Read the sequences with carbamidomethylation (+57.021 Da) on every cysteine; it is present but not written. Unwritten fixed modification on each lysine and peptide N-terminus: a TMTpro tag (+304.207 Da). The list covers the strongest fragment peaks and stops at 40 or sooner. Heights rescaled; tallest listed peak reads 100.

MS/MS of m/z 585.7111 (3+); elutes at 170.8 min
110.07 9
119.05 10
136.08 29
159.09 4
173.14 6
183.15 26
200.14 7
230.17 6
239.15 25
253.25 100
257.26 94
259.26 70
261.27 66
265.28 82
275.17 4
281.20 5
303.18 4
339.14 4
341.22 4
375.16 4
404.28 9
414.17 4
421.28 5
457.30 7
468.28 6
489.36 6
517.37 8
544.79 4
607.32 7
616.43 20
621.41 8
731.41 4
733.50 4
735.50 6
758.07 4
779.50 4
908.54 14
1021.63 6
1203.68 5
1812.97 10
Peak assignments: y3 (621.41); b1 (404.28); b2 (517.37); b3 (616.43); b4 (779.50); b5 (908.54); b6 (1021.63); immonium Y (136.08)
Potential peptides:
1) VLVYELLLGK	high, 90%
PTMs: only the fixed ones
Elemental formula: C72[13C]14H145N13[15N]4O20
Share of listed intensity explained: 14%
Neutral mass: 1754.111 Da

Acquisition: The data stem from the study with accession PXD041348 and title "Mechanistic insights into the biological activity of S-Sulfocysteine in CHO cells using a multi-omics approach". Species of origin: Cricetulus griseus. Conditions of this sample: run type: fraction series; strain: CHO-K1 GS; material: cells; extract: tryptic peptides, high pH reversed-phase fraction; fraction: fraction 4. Proteolysis: trypsin. Recorded on timsTOF Pro.